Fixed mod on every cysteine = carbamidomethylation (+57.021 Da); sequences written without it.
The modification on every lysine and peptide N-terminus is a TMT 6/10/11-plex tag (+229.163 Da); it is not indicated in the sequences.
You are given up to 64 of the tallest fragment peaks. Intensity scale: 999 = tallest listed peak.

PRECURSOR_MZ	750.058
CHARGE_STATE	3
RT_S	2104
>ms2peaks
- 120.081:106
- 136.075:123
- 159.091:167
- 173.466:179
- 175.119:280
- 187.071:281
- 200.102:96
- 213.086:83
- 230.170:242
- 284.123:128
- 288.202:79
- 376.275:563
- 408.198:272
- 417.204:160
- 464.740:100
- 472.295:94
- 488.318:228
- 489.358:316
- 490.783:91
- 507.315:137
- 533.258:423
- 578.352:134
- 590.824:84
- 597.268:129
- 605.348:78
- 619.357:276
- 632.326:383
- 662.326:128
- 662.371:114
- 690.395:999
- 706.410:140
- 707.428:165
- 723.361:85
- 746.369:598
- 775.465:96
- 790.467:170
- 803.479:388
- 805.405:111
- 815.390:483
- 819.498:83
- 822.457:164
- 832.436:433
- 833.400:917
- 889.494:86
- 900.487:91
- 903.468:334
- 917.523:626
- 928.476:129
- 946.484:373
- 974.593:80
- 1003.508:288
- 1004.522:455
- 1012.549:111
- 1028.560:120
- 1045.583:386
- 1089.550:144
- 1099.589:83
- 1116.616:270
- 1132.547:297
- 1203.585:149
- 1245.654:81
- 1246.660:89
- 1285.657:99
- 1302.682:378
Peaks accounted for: 175.119 y1 +R | 288.202 y2 +L | 488.318 y4 +SL | 619.357 y5 +M | 690.395 y6 +A | 803.479 y7 +I | 917.523 y8 +N | 1045.583 y9 +Q | 1116.616 y10 +A | 1245.654 y11 +E | 1302.682 y12 +G | 533.258 b3 +MGD | 632.326 b4 +V | 746.369 b5 +N | 833.400 b6 +S | 946.484 b7 +L | 1003.508 b8 +G | 1132.547 b9 +E | 1203.585 b10 +A | 900.487 y8-NH3 | 1028.560 y9-NH3 | 1099.589 y10-NH3 | 1285.657 y12-NH3 | 815.390 b6-H2O | 928.476 b7-H2O | 805.405 a6 | 187.071 GE internal | 200.102 AQ internal | 230.170 intact tag | 1246.660 y11 iso1
What it could be: {"MGDVNSLGEAQNIAMSLLR": "firm, 99%"}
Mods: only the fixed ones
Elemental formula: C91[13C]4H163N26[15N]O31S2
Theoretical neutral mass: 2247.1554 Da
Bonds covered: 15 of 18
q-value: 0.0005
From protein: J domain-containing protein (CTHT_0070140, G0SHI5)
Position in protein: 546-564
Order not shown by the fragments: M1-D3, S16-L17

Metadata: The material is from Thermochaetoides thermophila. Recorded for this sample: strain: CGMCC 3.17990; material: mycelium; medium: CCM medium; time: 3 days growth; temperature: 30, 50 and 55 °C mixed in one TMT set; fraction: 16. The enzyme used for digestion was trypsin. Instrument: Q Exactive Plus; fragmentation: HCD.